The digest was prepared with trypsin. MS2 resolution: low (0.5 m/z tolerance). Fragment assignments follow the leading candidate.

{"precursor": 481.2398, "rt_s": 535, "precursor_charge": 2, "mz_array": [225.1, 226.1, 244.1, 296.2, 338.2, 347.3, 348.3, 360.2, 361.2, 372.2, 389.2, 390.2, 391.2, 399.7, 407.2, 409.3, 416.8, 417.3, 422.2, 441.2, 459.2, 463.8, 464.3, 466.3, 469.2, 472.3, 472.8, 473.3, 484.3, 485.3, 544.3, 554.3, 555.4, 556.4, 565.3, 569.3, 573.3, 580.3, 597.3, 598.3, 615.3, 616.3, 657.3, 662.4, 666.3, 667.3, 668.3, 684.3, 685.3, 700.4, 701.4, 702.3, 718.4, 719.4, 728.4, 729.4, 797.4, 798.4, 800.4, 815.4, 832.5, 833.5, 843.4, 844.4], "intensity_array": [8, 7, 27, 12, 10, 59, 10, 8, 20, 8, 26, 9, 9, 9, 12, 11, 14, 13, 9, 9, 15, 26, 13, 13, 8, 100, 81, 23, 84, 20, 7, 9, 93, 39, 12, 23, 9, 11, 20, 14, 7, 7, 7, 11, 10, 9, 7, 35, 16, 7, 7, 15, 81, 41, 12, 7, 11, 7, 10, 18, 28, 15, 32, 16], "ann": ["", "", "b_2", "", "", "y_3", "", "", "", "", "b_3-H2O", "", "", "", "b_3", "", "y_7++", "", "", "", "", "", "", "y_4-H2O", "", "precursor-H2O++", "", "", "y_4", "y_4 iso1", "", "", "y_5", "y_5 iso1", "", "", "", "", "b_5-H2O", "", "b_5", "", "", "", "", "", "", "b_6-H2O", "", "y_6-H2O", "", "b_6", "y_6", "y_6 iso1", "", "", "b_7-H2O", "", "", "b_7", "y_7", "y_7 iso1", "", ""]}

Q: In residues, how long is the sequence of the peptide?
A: The peptide has 8 residues.

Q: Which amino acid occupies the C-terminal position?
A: It is lysine (K).

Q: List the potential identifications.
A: ENYAHSLK (prob. 99%)

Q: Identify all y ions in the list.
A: y3, y4, y5, y6 and y7.